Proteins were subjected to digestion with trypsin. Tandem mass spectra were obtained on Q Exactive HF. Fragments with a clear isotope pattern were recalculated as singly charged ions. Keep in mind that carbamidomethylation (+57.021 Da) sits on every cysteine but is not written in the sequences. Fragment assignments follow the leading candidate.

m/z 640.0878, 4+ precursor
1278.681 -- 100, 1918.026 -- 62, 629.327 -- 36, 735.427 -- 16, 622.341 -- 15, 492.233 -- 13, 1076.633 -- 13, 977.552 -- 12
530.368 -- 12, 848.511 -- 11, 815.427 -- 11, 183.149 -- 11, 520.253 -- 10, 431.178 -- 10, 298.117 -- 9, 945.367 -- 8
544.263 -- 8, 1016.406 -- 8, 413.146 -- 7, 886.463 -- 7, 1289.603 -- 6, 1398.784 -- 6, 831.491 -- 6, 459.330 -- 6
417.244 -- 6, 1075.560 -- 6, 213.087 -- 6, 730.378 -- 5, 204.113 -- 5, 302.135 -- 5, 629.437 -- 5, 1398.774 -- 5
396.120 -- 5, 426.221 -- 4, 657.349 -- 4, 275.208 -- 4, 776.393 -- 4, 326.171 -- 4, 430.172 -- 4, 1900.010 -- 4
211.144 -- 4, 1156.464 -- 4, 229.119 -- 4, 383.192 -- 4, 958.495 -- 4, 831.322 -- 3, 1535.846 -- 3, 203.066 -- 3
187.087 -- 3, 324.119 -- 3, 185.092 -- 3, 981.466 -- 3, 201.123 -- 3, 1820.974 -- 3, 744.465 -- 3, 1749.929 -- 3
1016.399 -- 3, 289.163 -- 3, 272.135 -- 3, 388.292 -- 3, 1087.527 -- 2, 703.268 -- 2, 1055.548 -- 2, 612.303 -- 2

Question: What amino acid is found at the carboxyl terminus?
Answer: Lysine, i.e. K.

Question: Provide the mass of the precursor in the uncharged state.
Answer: 2556.322 Da = 4 × (m/z − 1.00728).

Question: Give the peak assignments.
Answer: 275.208 -> y2 +KK; 388.292 -> y3 +L; 459.330 -> y4 +A; 530.368 -> y5 +A; 629.437 -> y6 +V; 744.465 -> y7 +D; 831.491 -> y8 +S; 1075.560 -> y10 +DE; 1398.784 -> y13 +PLI; 1535.846 -> y14 +H; 1749.929 -> y16 +VD; 1820.974 -> y17 +A; 1918.026 -> y18 +P; 430.172 -> b3 +WQD; 1900.010 -> y18-18; 298.117 -> b2-17; 413.146 -> b3-17; 302.135 -> internal SDV; 326.171 -> internal DPI; 383.192 -> internal PAVD; 431.178 -> internal ESDV; 520.253 -> internal PAVDH

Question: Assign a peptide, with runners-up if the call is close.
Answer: WQDPIPAVDHPLIDESDVAALKK
P(correct): 99%

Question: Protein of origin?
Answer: Catalase-peroxidase (katG, A0A2J8CR15), residues 449 to 471.